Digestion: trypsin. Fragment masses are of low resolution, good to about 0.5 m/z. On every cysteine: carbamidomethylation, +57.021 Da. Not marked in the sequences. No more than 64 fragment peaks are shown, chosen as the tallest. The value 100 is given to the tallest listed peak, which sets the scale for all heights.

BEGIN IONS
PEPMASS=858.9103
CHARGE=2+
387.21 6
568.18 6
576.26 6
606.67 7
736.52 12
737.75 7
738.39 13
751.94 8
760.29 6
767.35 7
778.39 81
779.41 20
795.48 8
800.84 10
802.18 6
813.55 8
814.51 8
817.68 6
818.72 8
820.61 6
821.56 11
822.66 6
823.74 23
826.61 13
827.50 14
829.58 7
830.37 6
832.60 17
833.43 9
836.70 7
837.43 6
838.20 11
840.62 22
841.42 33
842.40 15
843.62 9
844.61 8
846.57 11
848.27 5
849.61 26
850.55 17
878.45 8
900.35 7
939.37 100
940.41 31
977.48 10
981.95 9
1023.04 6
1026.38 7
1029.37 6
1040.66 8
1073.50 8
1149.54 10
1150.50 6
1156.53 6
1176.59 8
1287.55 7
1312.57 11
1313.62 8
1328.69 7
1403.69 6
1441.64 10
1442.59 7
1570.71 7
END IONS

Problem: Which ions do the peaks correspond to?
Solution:
568.18 y4
778.39 y6
939.37 b7
1149.54 b9
1312.57 b10
1441.64 b11
1570.71 b12
387.21 y3-H2O
760.29 y6-H2O
779.41 y6 isotope
940.41 b7 isotope
1150.50 b9 isotope
1313.62 b10 isotope
1442.59 b11 isotope

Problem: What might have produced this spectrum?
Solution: {"IEFDRYDPLYEEK": "almost certain, 99%"}